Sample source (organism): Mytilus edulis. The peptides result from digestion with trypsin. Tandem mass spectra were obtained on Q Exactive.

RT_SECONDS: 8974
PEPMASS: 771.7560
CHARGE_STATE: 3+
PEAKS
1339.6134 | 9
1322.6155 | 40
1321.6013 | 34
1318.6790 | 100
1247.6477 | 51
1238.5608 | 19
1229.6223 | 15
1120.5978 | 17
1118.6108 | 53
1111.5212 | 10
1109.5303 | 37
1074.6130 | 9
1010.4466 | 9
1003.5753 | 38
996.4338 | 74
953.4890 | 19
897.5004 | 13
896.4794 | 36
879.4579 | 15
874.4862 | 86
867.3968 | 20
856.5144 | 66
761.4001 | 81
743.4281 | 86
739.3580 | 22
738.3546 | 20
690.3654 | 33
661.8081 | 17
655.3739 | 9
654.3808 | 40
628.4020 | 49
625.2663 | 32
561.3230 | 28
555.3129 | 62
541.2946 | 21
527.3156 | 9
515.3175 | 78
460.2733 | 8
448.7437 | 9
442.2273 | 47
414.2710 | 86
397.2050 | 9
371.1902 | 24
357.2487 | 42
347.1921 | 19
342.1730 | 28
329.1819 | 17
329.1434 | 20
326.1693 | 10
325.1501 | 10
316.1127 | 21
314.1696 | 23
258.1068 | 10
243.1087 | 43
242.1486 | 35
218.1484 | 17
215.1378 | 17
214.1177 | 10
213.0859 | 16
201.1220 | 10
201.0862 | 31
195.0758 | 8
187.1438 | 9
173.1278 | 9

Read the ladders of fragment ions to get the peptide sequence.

Neutral mass 2312.246 Da (precursor m/z 771.7560, 3+).

The y-ion series, read from the C-terminus, with a start of 19.018 (water plus a proton):
y ion 357.2487: +338.2309 = an unresolved gap
y ion 414.2710: +57.0223 = G
y ion 515.3175: +101.0465 = T
y ion 628.4020: +113.0845 = L/I
y ion 743.4281: +115.0261 = D
y ion 856.5144: +113.0863 = L/I
y ion 1003.5753: +147.0609 = F
y ion 1118.6108: +115.0355 = D
y ion 1247.6477: +129.0369 = E
y ion 1318.6790: +71.0313 = A
From the final y ion to the whole peptide (MH+): 994.57 = an unresolved gap

Here is the b series, read from the N-terminus and starting from a proton (1.007):
b2 242.1486: +241.1413 = a gap, perhaps L/I + Q
b3 371.1902: +129.0416 = E
b4 442.2273: +71.0371 = A
b5 555.3129: +113.0856 = L/I
b6 654.3808: +99.0679 = V
b8 896.4794: +242.0986 = a gap, perhaps N + Q

Across the two ladders, b 896.4794 to the complement of y 1318.6790: 99.10 = V

From these steps alone: [241.1413 Da]EALV[242.0986 Da]VAEDFLDLTG[338.2309 Da]. L is written for L/I.

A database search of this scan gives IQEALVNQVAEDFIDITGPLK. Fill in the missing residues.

The gap of 241.1413 is IQ, calculated 241.143.
The gap of 242.0986 is NQ, calculated 242.102.
The gap of 338.2309 is PLK, calculated 338.232.
Peptide mass: 2312.226 Da (calculated).

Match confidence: probable
Fragment annotation: 357.2487 = y3; 414.2710 = y4; 515.3175 = y5; 628.4020 = y6; 743.4281 = y7; 856.5144 = y8; 1003.5753 = y9; 1118.6108 = y10; 1247.6477 = y11; 1318.6790 = y12; 242.1486 = b2; 371.1902 = b3; 442.2273 = b4; 555.3129 = b5; 654.3808 = b6; 896.4794 = b8; 1229.6223 = y11-H2O; 879.4579 = b8-NH3; 527.3156 = a5; 187.1438 = int IT-CO; 201.0862 = int EA; 214.1177 = int VN; 215.1378 = int IT; 243.1087 = int NQ; 258.1068 = int QE; 314.1696 = int EAL; 316.1127 = int AED; 329.1434 = int QEA